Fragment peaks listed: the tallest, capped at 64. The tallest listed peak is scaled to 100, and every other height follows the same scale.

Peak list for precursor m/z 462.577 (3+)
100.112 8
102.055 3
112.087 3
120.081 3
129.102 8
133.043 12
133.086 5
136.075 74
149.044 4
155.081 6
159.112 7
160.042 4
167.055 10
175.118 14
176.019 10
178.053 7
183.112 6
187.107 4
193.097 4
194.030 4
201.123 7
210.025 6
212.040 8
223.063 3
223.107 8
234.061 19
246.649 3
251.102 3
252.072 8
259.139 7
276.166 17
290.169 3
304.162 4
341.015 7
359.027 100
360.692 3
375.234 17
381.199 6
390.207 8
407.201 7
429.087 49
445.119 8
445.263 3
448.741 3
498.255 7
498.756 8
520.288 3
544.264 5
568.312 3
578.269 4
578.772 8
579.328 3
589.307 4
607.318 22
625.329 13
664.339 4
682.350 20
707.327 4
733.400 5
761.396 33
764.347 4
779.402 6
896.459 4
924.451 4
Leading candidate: SYRISPGYSVTR (0.99)
PTMs: none; Formula: C61H96N18O19; Monoisotopic mass: 1384.7099 Da; Bonds covered: 10 of 11; Neutral mass: 1384.709 Da
Annotation: 112.09 is immonium R-NH3; 136.08 is immonium Y; 155.08 is int PG; 159.11 is int SV-CO; 175.12 is y1; 183.11 is int IS-H2O; 187.11 is int SV; 201.12 is int IS; 223.11 is a2; 251.10 is b2; 259.14 is y2-NH3; 276.17 is y2; 304.16 is b5^2+; 375.23 is y3; 381.20 is b7^2+; 390.21 is y7^2+; 407.20 is b3; 520.29 is b4; 568.31 is y10^2+; 579.33 is a5; 589.31 is b5-H2O; 607.32 is b5; 625.33 is y5; 664.34 is y6-H2O; 682.35 is y6; 733.40 is a7; 761.40 is b7; 779.40 is y7; 896.46 is a8; 924.45 is b8

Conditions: Species listed for the study: Homo sapiens and Mus musculus. Protein digestion was performed with trypsin. Recorded on Q Exactive.